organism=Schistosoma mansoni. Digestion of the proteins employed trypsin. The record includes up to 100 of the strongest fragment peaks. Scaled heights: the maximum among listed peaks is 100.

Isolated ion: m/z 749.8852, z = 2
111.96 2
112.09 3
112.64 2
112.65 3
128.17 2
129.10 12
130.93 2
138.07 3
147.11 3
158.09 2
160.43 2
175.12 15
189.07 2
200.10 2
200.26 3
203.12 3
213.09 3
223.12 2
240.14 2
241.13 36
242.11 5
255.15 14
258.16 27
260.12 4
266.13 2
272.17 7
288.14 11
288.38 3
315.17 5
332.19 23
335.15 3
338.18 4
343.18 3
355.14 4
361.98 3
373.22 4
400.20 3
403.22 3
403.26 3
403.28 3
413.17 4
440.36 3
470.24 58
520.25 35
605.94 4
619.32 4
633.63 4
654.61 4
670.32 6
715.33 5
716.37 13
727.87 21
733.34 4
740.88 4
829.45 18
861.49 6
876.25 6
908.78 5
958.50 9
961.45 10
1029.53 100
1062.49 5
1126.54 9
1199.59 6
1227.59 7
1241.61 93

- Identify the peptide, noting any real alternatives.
  TRPDAELGSAQTPR [firm]

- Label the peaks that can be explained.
  175.12 -> y1, 272.17 -> y2, 373.22 -> y3, 716.37 -> y7, 829.45 -> y8, 958.50 -> y9, 1029.53 -> y10, 1241.61 -> y12, 258.16 -> b2, 470.24 -> b4, 670.32 -> b6, 1227.59 -> b12, 158.09 -> y1-NH3, 255.15 -> y2-NH3, 241.13 -> b2-NH3, 338.18 -> b3-NH3, 740.88 -> parent-H2O²⁺, 200.10 -> internal AQ, 213.09 -> internal PD, 413.17 -> internal PDAE, 112.09 -> imm. R-NH3